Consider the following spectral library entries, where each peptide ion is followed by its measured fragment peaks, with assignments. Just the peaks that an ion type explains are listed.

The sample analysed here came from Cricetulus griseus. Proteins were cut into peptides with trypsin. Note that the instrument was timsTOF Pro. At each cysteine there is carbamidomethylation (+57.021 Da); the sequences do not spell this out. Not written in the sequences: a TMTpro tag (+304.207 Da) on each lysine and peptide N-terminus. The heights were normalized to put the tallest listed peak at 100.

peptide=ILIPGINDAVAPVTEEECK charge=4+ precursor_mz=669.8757
- 390.304 8 [a1]
- 418.300 34 [b1]
- 451.320 46 [y1]
- 531.382 62 [b2]
- 611.349 38 [y2]
- 644.463 100 [b3]
- 722.385 8 [y3-H2O]
- 740.392 22 [y3]
- 798.534 25 [b5]
- 911.626 7 [b6]
Chance of being right: 99%